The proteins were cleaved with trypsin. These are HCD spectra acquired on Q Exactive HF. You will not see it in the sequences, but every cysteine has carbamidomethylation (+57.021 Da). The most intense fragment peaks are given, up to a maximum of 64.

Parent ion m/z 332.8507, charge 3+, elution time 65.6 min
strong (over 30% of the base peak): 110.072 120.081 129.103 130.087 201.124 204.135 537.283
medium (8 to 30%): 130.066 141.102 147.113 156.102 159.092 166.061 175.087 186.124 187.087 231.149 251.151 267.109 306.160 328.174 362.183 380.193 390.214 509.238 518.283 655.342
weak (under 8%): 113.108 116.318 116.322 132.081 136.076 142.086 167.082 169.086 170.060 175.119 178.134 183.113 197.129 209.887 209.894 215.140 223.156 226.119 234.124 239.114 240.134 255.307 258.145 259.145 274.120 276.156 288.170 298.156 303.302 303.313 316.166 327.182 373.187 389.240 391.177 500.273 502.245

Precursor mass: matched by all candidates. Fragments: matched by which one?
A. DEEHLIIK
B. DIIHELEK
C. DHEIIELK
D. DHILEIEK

Answer: B

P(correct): 99%
Fragment annotation: {"147.113": "y1", "276.156": "y2", "389.240": "y3", "518.283": "y4", "655.342": "y5", "328.174": "y5^2", "240.134": "b4^2", "129.103": "y1-18", "130.087": "y1-17", "258.145": "y2-18", "500.273": "y4-18", "201.124": "a2", "362.183": "internal-IHE-18", "380.193": "internal-IHE", "509.238": "internal-HELE", "110.072": "immonium H"}